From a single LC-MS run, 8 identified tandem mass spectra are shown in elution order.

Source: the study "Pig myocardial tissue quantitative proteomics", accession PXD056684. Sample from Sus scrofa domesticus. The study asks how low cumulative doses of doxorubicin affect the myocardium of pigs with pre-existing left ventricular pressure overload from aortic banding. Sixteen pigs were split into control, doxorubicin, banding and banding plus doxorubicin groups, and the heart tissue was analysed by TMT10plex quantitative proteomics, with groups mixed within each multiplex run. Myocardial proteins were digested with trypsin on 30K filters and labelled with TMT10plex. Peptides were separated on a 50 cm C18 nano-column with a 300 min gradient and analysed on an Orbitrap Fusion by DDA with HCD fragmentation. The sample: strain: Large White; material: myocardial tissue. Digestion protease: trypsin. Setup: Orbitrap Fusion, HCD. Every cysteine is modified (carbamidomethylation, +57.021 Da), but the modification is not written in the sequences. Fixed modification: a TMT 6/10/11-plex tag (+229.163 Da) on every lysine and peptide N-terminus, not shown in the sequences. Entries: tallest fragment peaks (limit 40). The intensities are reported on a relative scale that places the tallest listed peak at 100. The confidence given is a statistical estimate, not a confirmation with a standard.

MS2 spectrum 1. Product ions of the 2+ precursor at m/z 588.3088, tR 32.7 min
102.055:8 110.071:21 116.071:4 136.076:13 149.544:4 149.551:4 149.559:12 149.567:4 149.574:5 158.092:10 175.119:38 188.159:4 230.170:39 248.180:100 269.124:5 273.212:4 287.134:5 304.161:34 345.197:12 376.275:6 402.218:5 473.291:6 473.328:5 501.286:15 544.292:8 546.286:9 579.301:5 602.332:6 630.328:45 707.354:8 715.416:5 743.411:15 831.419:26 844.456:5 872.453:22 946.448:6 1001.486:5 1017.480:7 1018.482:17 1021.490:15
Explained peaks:
y1 +R	175.119
y2 +E	304.161
y4 +IE	546.286
y7 +GVE	831.419
b1 +D	345.197
b2 +G	402.218
b3 +V	501.286
b4 +E	630.328
b5 +I	743.411
b6 +E	872.453
y1-NH3	158.092
y2-NH3	287.134
a3	473.291
a4	602.332
a5	715.416
a6	844.456
prec-H2O(2+)	579.301
imm E	102.055
whole tag	230.170
Shortlist:
- DGVEIEER: 99%
Order not shown by the fragments: none

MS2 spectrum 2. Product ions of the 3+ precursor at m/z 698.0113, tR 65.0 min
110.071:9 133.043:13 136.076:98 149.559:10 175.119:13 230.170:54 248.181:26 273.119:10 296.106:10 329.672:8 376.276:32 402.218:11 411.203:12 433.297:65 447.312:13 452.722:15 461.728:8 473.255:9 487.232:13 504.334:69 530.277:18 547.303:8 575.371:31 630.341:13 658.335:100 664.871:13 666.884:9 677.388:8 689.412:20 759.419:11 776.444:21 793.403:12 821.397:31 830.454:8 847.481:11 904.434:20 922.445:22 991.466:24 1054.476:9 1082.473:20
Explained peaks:
y1 +K	376.276
y2 +G	433.297
y3 +A	504.334
y4 +A	575.371
y5 +N	689.412
y6 +S	776.444
y7 +A	847.481
b2 +GD	402.218
b3 +A	473.255
b4 +G	530.277
b5 +Q	658.335
b6 +Y	821.397
b7 +T	922.445
b8 +C	1082.473
y6-NH3	759.419
y7-NH3	830.454
b7-H2O	904.434
a5	630.341
a6	793.403
a8	1054.476
internal-ASN	273.119
imm C(cam)	133.043
imm Y	136.076
whole tag	230.170
Shortlist:
- GDAGQYTCYASNAAGK: 99%
Order not shown by the fragments: G1-D2

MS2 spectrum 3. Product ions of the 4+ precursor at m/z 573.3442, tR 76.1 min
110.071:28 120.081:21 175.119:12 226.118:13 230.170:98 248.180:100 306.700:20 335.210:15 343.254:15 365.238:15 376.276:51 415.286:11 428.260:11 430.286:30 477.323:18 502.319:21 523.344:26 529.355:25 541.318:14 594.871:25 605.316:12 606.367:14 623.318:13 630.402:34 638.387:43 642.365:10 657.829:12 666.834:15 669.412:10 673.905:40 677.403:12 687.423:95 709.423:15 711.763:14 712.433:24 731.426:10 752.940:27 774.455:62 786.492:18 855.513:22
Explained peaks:
y1 +K	376.276
y2 +T	477.323
y3 +E	606.367
y4 +A	677.403
y5 +P	774.455
y7(2+) +GK	594.871
y8(2+) +S	638.387
y9(2+) +A	673.905
y10(2+) +A	709.423
y11(2+) +S	752.940
b1 +L	343.254
b2 +S	430.286
b3 +V	529.355
b4 +T	630.402
b5 +G	687.423
b6 +V	786.492
b5-H2O	669.412
b7-H2O	855.513
internal-GK	415.286
internal-SGK	502.319
whole tag	230.170
Shortlist:
- LSVTGVSAASGKPAETK: 99%
Order not shown by the fragments: G11-K12

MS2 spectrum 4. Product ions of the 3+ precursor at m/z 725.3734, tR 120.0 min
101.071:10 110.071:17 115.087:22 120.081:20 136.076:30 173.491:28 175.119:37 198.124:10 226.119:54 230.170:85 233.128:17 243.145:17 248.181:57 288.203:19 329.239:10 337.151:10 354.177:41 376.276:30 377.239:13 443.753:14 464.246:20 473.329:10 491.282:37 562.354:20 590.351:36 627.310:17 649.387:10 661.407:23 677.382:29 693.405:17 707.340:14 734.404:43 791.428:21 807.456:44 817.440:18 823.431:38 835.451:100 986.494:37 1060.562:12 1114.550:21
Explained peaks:
y1 +R	175.119
y4 +STT	464.246
y5 +Y	627.310
y7 +VP	823.431
y8 +Y	986.494
y9 +Q	1114.550
b1 +F	377.239
b2 +N	491.282
b3 +V	590.351
b4 +S	677.382
b5 +G	734.404
b6 +T	835.451
b8 +PQ	1060.562
y6-NH3	707.340
b6-H2O	817.440
a3	562.354
a4	649.387
a6	807.456
internal-PQ-CO	198.124
internal-PQ	226.119
internal-PQQ	354.177
imm Q	101.071
imm F	120.081
imm Y	136.076
whole tag	230.170
Shortlist:
- FNVSGTPQQYVPYSTTR: 99%
Order not shown by the fragments: P7-Q8, V11-P12, S14-T16

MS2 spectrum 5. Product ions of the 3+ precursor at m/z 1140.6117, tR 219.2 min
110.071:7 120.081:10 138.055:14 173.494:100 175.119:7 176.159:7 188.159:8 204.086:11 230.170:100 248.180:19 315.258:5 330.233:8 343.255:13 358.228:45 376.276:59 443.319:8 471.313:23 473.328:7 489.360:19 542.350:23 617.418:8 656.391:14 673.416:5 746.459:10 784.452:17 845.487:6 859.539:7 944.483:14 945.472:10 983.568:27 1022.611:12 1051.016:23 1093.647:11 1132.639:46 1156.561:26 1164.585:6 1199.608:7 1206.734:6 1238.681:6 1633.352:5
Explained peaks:
y1 +K	376.276
y2 +I	489.360
y3 +Q	617.418
y4 +E	746.459
y5 +L	859.539
y6 +Y	1022.611
y7 +A	1093.647
y8 +L	1206.734
y15(2+)	1132.639
y17(2+) +PD	1238.681
b1 +Q	358.228
b2 +I	471.313
b3 +A	542.350
b4 +N	656.391
b5 +Q	784.452
b6 +C	944.483
b8 +PD	1156.561
b14(2+)	1051.016
b17(2+) +LLA	1199.608
a1	330.233
a2	443.319
internal-PSCKQD	945.472
whole tag	230.170
Shortlist:
- QIANQCPDPSCKQDLLAYLEQIK: 99%
Order not shown by the fragments: P7-D8, P9-D14

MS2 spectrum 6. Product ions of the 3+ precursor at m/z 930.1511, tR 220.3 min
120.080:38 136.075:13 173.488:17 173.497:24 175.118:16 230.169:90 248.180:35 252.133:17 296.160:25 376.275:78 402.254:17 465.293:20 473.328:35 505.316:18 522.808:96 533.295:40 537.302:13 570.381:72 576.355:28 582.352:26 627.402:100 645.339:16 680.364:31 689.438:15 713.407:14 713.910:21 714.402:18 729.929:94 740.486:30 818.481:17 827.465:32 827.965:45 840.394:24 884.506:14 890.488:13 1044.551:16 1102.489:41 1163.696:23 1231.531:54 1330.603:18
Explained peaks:
y1 +K	376.275
y2 +P	473.328
y3 +P	570.381
y4 +G	627.402
y5 +L	740.486
y8(2+) +PTA	505.316
y10 +PG	1163.696
y10(2+)	582.352
y13(2+) +PPT	729.929
b2 +TA	402.254
b3 +M	533.295
b4 +F	680.364
b5 +C	840.394
b7 +FD	1102.489
b8 +E	1231.531
b9 +V	1330.603
internal-PGP	252.133
internal-PPT	296.160
internal-PGPTAL	537.302
imm F	120.080
whole tag	230.169
Shortlist:
- TAMFCFDEVPPTPGPTALGPPK: 99%
Order not shown by the fragments: T1-A2, F6-D7, P10-T12, P13-G14, P15-A17

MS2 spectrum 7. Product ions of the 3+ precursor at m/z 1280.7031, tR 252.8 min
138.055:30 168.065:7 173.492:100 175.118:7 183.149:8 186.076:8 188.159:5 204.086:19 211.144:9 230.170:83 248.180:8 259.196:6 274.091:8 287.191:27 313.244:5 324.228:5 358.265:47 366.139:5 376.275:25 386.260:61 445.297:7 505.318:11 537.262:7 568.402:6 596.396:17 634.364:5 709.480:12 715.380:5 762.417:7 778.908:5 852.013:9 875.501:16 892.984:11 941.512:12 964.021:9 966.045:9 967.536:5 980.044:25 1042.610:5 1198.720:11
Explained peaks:
y1 +K	376.275
y2 +E	505.318
y3 +E	634.364
y4 +Q	762.417
y5 +L	875.501
y8 +PLI	1198.720
y14(2+)	892.984
y15(2+) +P	941.512
b1 +G	287.191
b2 +V	386.260
b4 +PI	596.396
b5 +I	709.480
b8 +FAD	1042.610
b14(2+)	980.044
a1	259.196
a2	358.265
a4	568.402
internal-PI-CO	183.149
internal-PI	211.144
internal-PII	324.228
internal-SK	445.297
whole tag	230.170
Shortlist:
- GVPIIFADELDDSKPPPSSSMPLILQEEK: 90%
Order not shown by the fragments: P3-I4, F6-D8, E9-K14, P16-M21, P22-I24

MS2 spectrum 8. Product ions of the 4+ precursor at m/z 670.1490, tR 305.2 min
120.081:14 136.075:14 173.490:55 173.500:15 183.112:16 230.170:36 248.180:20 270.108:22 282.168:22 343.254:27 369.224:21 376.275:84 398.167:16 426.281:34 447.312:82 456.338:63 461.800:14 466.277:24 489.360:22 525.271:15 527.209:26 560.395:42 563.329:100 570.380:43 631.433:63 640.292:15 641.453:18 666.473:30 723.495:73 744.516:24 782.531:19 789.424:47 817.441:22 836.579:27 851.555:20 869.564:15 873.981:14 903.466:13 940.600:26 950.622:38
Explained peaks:
y1 +K	376.275
y2 +A	447.312
y3 +L	560.395
y4 +A	631.433
y5 +I	744.516
b1 +L	343.254
b2 +L	456.338
b4 +PI	666.473
b5 +G	723.495
b6 +L	836.579
b7 +N	950.622
internal-PGD	270.108
internal-PGDQ	398.167
internal-PGDQE	527.209
internal-PGDQEL	640.292
whole tag	230.170
Shortlist:
- LLPIGLNICAPGDQELIALAK: 99%
Order not shown by the fragments: P3-I4, I8-L16
Looks chimeric with: ILGGVISAISEAAAQYNPEPPPPR [z=4] - y3 369.224, y4 466.277, y5 563.329, b4 570.380, b6 782.531, y7 789.424, b7 869.564, y8 903.466, b8 940.600